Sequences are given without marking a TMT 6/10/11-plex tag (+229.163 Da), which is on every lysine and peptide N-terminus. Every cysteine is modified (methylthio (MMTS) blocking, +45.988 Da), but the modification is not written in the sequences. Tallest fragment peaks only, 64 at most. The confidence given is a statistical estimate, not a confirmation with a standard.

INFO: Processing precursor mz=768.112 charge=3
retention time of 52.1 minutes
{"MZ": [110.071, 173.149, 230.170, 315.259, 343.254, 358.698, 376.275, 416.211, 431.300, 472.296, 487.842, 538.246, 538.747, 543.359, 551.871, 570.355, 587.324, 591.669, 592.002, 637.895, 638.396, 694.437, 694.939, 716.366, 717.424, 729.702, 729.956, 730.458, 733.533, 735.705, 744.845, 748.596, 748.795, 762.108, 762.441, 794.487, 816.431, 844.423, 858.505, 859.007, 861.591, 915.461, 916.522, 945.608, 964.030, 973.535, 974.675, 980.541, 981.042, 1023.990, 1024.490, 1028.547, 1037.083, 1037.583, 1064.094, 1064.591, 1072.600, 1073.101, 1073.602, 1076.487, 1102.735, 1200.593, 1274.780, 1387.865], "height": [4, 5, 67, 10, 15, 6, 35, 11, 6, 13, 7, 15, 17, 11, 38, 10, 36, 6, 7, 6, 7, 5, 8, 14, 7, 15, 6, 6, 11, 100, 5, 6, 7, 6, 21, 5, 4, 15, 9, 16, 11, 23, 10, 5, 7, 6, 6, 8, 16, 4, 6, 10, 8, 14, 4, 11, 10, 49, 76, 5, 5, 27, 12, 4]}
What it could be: {"IEDEQALGS[+27.9949]QLQKK": 0.90}
Formula: C92[13C]12H175N22[15N]3O32; Calculated mass: 2301.3149 Da; Explained intensity: 54%; Backbone bonds with an ion: 12 of 13; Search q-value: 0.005; Protein: Myosin-7 (Myh7, Q91Z83); Species: Mus musculus; Observed mass: 2301.314 Da
Explained peaks: y1 = 376.28, y2 = 733.53, y3 = 861.59, y3^2+ = 431.30, y4 = 974.68, y4^2+ = 487.84, y5 = 1102.74, y5^2+ = 551.87, y7 = 1274.78, y7^2+ = 637.90, y8 = 1387.87, y8^2+ = 694.44, y9^2+ = 729.96, y11^2+ = 858.51, y13^2+ = 980.54, b1 = 343.25, b2 = 472.30, b3 = 587.32, b4 = 716.37, b5 = 844.42, b6 = 915.46, b7 = 1028.55, b9 = 1200.59, b13^2+ = 964.03, y5-NH3^2+ = 543.36, a1 = 315.26, a5 = 816.43, precursor-H2O^3+ = 762.11, precursor-NH3^3+ = 762.44, intact tag = 230.17, y7^2+ iso1 = 638.40, y8^2+ iso1 = 694.94, y9^2+ iso1 = 730.46, y11^2+ iso1 = 859.01, y13^2+ iso1 = 981.04

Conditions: The sample is from Mus musculus. Sample details: strain: C57BL/6J; material: quadriceps muscle; extract: TiO2 phosphopeptide enrichment (acetyl-lysine flow-through); sex: female; mixed groups: young, aged, aged + Corylin, pooled reference. Proteolysis: trypsin. The instrument in this experiment was Orbitrap Fusion Lumos.